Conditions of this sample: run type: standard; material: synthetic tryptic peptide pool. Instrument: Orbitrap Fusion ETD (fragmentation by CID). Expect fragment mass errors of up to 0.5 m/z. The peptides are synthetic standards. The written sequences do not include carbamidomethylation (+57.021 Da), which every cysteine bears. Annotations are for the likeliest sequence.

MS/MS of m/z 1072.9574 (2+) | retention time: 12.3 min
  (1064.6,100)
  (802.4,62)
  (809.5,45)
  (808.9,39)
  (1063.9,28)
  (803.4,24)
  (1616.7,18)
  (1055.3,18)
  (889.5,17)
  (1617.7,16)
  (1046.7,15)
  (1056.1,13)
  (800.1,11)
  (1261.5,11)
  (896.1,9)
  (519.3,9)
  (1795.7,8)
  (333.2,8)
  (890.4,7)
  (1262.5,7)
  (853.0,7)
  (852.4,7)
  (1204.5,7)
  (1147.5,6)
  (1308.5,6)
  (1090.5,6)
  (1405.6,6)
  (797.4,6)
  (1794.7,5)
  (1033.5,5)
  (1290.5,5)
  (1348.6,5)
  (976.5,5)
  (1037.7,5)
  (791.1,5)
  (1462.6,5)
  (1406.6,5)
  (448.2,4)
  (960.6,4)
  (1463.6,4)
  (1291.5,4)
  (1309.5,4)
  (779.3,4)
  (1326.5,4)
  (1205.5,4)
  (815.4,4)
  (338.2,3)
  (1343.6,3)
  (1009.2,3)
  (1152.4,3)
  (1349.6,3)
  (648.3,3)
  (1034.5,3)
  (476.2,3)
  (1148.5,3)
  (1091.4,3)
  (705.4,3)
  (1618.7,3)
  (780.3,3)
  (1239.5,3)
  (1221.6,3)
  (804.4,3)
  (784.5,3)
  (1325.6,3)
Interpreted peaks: {"y_8": 802.4, "y_20^2+": 808.9, "prec-H2O^2+": 1063.9, "y_8 M+1": 803.4, "y_20": 1616.7, "b_13": 1055.3, "y_9": 889.5, "y_20 M+1": 1617.7, "y_20-H2O^2+": 800.1, "y_15": 1261.5, "y_22^2+": 896.1, "y_5": 519.3, "b_22-NH3": 1795.7, "y_3": 333.2, "y_9 M+1": 890.4, "y_15 M+1": 1262.5, "y_21^2+": 852.4, "y_14": 1204.5, "y_13": 1147.5, "y_12": 1090.5, "y_17": 1405.6, "b_9": 797.4, "b_22-H2O": 1794.7, "y_11": 1033.5, "y_16": 1348.6, "y_10": 976.5, "y_18": 1462.6, "y_17 M+1": 1406.6, "y_4": 448.2, "y_23^2+": 960.6, "y_18 M+1": 1463.6, "b_9-H2O": 779.3, "b_17-NH3": 1326.5, "y_14 M+1": 1205.5, "b_3-NH3": 338.2, "b_17": 1343.6, "b_15-NH3": 1152.4, "y_16 M+1": 1349.6, "y_6": 648.3, "y_11 M+1": 1034.5, "y_13 M+1": 1148.5, "y_12 M+1": 1091.4, "y_7": 705.4, "b_16-NH3": 1239.5, "y_8-H2O": 784.5, "b_17-H2O": 1325.6}
Likeliest peptide: QPESSPGGGSGGGGGSSPGEADTGR, 0.99
PTMs: none
Calculated mass: 2143.9002 Da
Precursor mass error: +0.0 ppm
Share of listed intensity explained: 65%
Cleavages seen: 20 of 24
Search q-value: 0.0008
Observed mass: 2143.900 Da